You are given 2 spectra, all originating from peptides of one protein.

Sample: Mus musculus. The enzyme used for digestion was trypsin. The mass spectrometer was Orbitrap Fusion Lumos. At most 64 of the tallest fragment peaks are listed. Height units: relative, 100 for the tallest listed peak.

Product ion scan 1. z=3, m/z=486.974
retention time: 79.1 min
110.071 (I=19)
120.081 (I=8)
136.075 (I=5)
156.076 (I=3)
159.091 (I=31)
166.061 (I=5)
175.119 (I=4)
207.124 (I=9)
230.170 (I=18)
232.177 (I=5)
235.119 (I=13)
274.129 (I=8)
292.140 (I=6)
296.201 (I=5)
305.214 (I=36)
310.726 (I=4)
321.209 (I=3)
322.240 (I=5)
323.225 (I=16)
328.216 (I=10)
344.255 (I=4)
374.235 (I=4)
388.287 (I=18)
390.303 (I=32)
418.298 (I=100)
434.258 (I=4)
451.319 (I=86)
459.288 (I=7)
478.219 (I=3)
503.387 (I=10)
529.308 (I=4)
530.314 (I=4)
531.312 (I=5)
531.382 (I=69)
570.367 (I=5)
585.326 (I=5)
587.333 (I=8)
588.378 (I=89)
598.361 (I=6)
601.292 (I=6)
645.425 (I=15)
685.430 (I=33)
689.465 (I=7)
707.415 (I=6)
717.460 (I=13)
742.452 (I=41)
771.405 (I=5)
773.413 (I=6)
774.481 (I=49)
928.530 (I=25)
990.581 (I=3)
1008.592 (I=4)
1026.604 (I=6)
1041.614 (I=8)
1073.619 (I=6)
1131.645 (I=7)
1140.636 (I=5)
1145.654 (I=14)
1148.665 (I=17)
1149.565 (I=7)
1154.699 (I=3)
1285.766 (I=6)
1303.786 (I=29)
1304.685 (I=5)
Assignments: 110.071 imm(H), 159.091 imm(W), 207.124 PH-CO internal, 235.119 PH internal, 292.140 GPH internal, 305.214 cleaved tag, 390.303 a1, 418.298 b1, 451.319 y1, 478.219 WGPH internal, 503.387 a2, 531.382 b2, 570.367 y2-H2O, 588.378 y2, 685.430 y3, 689.465 a3, 717.460 b3, 742.452 y4, 774.481 b4, 928.530 y5, 990.581 b6-H2O, 1008.592 b6, 1041.614 y6
Top hit: (tmtpro)-LIWGPHK(tmtpro)
Match probability: 99%

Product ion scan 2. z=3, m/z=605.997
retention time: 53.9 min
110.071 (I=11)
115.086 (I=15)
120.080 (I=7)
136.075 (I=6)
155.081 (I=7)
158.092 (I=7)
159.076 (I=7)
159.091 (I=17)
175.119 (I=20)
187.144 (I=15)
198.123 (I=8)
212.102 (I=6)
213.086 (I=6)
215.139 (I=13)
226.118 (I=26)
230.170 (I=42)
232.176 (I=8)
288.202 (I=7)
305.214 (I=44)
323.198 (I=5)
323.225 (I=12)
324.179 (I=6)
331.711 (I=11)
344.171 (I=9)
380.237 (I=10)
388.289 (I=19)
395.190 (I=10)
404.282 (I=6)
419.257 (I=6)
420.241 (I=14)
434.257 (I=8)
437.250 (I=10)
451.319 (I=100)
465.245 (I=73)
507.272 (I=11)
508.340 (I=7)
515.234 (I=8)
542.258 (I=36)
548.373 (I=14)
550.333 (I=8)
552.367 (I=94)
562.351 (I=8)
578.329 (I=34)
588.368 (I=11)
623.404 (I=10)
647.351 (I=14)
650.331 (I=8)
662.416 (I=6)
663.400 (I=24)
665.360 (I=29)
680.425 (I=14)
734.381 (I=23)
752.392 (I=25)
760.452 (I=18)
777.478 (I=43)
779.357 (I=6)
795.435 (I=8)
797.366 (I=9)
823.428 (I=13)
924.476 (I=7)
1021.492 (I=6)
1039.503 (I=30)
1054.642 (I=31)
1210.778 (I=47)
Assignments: 159.076 SA internal, 198.123 PQ-CO internal, 213.086 DP internal, 226.118 PQ internal, 305.214 cleaved tag, 331.711 y3-H2O^2, 380.237 y4-H2O^2, 437.250 a1, 451.319 y1, 465.245 b1, 550.333 a2, 552.367 y2, 578.329 b2, 647.351 b3-H2O, 662.416 y3-H2O, 663.400 y3-NH3, 665.360 b3, 680.425 y3, 734.381 b4-H2O, 752.392 b4, 760.452 y4-NH3, 777.478 y4, 795.435 a5, 823.428 b5, 924.476 b6, 1021.492 b7-H2O, 1039.503 b7
Top hit: (tmtpro)-C(cam)LSSATDPQTK(tmtpro)
Match probability: 99%

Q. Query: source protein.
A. Protein transport protein Sec31A (Sec31a, Q3UPL0).

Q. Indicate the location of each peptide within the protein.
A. LIWGPHK (72-78), CLSSATDPQTK (1140-1150).

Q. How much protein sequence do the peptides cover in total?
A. They account for 18 of the protein's 1230 residues (1%).